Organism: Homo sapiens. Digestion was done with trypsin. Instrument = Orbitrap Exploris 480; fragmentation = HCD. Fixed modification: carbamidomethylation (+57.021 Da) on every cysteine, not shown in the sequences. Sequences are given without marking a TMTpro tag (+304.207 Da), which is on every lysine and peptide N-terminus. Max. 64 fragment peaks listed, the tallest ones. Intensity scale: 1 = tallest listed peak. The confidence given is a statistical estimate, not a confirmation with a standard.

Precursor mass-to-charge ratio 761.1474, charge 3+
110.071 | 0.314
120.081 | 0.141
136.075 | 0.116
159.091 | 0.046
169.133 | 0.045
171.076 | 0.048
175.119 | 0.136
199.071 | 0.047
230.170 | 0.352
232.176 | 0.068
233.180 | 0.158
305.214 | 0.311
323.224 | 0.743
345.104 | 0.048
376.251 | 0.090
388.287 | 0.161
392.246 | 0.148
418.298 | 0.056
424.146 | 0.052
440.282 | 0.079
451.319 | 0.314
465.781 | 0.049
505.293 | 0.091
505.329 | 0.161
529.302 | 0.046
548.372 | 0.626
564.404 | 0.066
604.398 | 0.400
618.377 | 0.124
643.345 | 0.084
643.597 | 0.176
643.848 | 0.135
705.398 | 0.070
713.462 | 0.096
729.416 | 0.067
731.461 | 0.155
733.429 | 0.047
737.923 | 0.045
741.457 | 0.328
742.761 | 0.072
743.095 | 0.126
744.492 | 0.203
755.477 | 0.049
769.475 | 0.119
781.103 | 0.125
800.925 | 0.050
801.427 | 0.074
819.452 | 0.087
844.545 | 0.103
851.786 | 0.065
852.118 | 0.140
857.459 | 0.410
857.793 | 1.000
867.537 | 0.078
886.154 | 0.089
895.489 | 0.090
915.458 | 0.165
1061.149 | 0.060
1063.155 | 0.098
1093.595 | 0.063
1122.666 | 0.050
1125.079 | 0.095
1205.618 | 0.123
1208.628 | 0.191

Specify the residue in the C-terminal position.
Residue: lysine (K).

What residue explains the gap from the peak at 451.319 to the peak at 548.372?
Here the gap is 97.053, a match for proline (P) with its residue mass of 97.053.

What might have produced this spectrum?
{"AEILLSSSKPVPK": 0.99}

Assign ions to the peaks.
cleaved tag = 305.21, b1+ = 376.25, y1+ = 451.32, b2+ = 505.29, y2+ = 548.37, b3+ = 618.38, b4+ = 731.46, y4+ = 744.49, precursor-NH3+++ = 755.48, b9++ = 769.48, b5+ = 844.55, b11++ = 867.54